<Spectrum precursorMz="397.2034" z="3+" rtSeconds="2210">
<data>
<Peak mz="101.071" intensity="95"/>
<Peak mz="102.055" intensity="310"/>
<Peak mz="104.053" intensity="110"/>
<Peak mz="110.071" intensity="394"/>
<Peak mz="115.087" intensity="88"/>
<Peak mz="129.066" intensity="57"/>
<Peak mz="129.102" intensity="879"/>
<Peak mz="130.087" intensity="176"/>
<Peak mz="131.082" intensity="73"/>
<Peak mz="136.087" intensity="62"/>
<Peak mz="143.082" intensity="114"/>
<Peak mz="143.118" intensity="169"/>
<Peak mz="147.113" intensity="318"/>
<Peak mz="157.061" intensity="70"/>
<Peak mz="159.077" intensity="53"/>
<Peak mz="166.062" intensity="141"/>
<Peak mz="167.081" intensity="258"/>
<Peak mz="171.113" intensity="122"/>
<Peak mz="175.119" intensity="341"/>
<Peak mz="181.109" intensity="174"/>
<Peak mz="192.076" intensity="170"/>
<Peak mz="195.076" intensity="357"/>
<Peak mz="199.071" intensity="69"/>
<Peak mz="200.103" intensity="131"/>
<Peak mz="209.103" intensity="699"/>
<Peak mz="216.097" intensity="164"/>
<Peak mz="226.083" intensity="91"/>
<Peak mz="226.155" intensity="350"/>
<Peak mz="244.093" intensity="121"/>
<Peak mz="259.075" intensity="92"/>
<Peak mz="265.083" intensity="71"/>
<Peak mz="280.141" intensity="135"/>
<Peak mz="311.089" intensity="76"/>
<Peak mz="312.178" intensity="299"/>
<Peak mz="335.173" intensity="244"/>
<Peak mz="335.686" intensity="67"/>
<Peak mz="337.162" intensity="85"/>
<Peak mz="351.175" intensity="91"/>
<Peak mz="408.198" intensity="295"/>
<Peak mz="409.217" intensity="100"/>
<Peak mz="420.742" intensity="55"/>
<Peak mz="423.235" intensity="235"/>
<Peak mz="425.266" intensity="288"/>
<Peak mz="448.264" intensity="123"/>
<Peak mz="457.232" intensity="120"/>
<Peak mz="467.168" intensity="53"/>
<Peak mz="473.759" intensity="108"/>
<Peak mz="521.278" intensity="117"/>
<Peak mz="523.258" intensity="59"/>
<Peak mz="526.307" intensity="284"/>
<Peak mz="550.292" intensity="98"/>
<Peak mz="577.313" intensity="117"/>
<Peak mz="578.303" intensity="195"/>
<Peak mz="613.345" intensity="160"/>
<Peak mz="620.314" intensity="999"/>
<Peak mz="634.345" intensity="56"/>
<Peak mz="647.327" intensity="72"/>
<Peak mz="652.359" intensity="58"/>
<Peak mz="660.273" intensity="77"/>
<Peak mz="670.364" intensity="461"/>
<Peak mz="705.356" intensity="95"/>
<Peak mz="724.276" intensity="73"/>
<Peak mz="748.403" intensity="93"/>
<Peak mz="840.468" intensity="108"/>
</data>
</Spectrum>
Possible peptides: {"NETPKPNSFR": "99%"}
Mods: none
Elemental formula: C51H80N16O17
Precursor mass error: -0.3 ppm
Matched intensity: 22%
Bonds covered: 7 of 9
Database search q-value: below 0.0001
Observed mass: 1188.588 Da
Order not shown by the fragments: N1-E2, S8-F9
Matched peaks: 620.31 = y5, 175.12 = y1, 102.06 = imm E, 423.24 = y7^2+, 216.10 = a2, 244.09 = b2, 473.76 = y8^2+, 409.22 = y3, 748.40 = y6, 226.08 = b2-H2O, 523.26 = y4

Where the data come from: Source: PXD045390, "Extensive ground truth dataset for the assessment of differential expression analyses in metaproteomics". Proteins were cut into peptides with trypsin. The instrument was Orbitrap Exploris 480, and the fragmentation method was HCD.